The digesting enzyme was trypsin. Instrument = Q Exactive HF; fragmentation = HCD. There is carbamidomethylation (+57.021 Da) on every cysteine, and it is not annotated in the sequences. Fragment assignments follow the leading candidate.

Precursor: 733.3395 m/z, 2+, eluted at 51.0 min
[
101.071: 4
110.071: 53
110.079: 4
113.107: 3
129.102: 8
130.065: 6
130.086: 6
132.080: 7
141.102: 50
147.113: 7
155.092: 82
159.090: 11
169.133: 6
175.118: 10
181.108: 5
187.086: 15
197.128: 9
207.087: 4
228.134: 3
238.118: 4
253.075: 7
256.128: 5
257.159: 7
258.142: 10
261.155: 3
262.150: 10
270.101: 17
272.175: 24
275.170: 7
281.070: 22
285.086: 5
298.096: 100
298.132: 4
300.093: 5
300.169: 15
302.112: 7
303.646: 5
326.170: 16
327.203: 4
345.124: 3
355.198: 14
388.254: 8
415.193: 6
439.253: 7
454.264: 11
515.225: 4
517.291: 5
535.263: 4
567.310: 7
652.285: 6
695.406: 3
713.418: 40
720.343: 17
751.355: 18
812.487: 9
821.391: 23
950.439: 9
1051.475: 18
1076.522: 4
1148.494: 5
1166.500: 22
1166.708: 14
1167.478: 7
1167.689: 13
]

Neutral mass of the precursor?
1464.664 Da; that is (m/z − 1.00728) times 2.

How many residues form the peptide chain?
It has 12 residues.

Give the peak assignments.
175.118 y1, 262.150 y2, 535.263 y4, 720.343 y6, 821.391 y7, 950.439 y8, 1051.475 y9, 1166.500 y10, 300.169 b2, 415.193 b3, 1148.494 y10-H2O, 272.175 a2, 101.071 Imm-Q, 159.090 Imm-W

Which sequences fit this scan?
LWDTETGQCISR
Estimated confidence: firm, 99%
Next best: none in contention

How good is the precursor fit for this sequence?
Calculation gives m/z 733.3406, hence an error of -1.6 ppm.

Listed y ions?
y1, y2, y4, y6, y7, y8, y9 and y10.

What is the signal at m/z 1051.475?
m/z 1051.475 is y9: the last 9 residues (TETGQCISR), charge 1+.